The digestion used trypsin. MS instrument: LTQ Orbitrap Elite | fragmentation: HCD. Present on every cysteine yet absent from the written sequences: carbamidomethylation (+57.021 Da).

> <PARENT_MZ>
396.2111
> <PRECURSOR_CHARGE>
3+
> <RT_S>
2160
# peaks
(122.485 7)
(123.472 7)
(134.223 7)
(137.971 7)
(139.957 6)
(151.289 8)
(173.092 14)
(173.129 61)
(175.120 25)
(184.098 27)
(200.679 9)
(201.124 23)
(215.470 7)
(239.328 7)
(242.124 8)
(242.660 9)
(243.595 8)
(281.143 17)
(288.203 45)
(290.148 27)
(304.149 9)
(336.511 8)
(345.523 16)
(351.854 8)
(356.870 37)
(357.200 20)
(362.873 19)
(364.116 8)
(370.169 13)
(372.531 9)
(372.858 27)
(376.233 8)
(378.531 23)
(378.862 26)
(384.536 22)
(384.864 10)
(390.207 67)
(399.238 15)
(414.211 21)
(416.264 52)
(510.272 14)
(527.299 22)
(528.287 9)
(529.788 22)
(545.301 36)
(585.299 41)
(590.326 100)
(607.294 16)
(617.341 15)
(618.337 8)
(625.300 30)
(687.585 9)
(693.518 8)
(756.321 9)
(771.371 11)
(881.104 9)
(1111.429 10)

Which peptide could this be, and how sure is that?
QREK[Succinyl]EQLR
P(correct): 99%

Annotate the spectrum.
175.12 y1, 288.20 y2, 390.21 p-H2O(3+), 399.24 y3-NH3, 414.21 b3, 416.26 y3, 527.30 y4-H2O, 528.29 y4-NH3, 529.79 y7(2+), 545.30 y4, 625.30 b4-NH3, 771.37 b5

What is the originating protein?
F(1)-ATPase inhibitor IF(1), mitochondrial (INH1, P01097), residues 53 to 60.

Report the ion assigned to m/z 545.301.
The annotation at m/z 545.301 is y4, which stands for the last 4 residues (EQLR), charge 1+.